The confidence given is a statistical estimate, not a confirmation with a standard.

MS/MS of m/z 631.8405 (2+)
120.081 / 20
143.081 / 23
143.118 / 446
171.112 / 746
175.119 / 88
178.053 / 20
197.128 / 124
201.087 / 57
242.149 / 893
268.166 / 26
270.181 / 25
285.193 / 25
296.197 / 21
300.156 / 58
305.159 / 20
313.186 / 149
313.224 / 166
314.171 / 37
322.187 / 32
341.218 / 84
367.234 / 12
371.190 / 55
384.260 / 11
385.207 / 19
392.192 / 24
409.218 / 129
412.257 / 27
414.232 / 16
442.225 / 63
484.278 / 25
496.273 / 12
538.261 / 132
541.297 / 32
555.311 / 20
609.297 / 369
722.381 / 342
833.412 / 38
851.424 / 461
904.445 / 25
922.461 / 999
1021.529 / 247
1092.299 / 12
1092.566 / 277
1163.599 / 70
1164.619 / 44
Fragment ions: y1 +R 175.12 | y2 +F 322.19 | y3 +S 409.22 | y4 +E 538.26 | y5 +A 609.30 | y6 +I 722.38 | y7 +E 851.42 | y8 +A 922.46 | y9 +V 1021.53 | y10 +A 1092.57 | y11 +A 1163.60 | b2 +VA 171.11 | b3 +A 242.15 | b4 +V 341.22 | b5 +A 412.26 | b6 +E 541.30 | y2-NH3 305.16 | y3-NH3 392.19 | y7-H2O 833.41 | y8-H2O 904.45 | a2 143.12 | a4 313.22 | a5 384.26 | AA internal 143.08 | AE internal 201.09 | VAE internal 300.16 | AAVA internal 313.19 | AEI internal 314.17 | AVAE internal 371.19 | AEIA internal 385.21 | immonium F 120.08
Matches:
  VAAVAEIAESFR	0.99
Mods: none; Formula: C56H91N15O18; Monoisotopic mass: 1261.6667 Da; Matched intensity: 93%; Cleavages seen: 11 of 11; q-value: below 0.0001; Source protein: Large ribosomal subunit protein uL10 (rplJ, A0A9R0U627); Observed mass: 1261.666 Da; Order taken from the database: none

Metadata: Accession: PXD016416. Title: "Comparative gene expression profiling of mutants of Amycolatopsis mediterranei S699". Species of origin: Amycolatopsis mediterranei S699. Sample conditions: material: cells. Proteins were proteolysed with trypsin. These spectra were measured on Q Exactive.